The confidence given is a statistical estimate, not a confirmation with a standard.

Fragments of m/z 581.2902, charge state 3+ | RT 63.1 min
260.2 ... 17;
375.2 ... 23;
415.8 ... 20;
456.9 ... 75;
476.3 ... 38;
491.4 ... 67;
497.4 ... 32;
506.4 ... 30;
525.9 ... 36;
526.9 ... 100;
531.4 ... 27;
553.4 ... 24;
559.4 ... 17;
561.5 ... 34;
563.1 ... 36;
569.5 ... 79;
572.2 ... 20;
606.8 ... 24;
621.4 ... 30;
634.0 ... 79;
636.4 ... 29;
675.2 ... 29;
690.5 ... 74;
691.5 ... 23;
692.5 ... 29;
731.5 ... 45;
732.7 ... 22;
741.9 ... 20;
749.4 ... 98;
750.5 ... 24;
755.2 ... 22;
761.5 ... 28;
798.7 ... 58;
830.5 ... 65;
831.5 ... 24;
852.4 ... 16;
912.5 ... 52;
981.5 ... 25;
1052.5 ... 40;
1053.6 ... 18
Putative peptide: IM[Oxidation]DFLSEEAITTDLK
Estimated probability: 99%
Modifications: oxidation on M2 | Calculated mass: 1740.8492 Da | Precursor error: -0.2 ppm | Share of listed intensity explained: 42% | Bond coverage: 8 of 14 | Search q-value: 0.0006 | Measured neutral mass: 1740.849 Da | Order taken from the database: I1-L5, S6-E7, I10-T11
Ion assignments: b9++ (526.9), b11++ (634.0), y6 (690.5), b8++ (491.4), b14++ (798.7), b9 (1052.5), y4 (476.3), b5 (636.4), y7 (761.5), b8 (981.5), y6 isotope (691.5), y3 (375.2), b9 isotope (1053.6), y2 (260.2), y5-H2O (559.4), b7 (852.4)

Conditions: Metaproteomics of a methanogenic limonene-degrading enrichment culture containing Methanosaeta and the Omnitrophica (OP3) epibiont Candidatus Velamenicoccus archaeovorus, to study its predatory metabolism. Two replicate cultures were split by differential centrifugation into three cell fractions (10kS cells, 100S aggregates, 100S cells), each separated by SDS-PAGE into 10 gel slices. Experimental condition: run type: fraction series; organism: Methanosaeta and Candidatus Velamenicoccus archaeovorus (enrichment culture); material: cells; medium: methanogenic medium with limonene as carbon source; fraction: gel slice 10. The sample was digested using trypsin. The measurements used LTQ Orbitrap Velos as the mass spectrometer and CID for fragmentation. Fragments were measured at unit resolution, so match them within 0.5 m/z.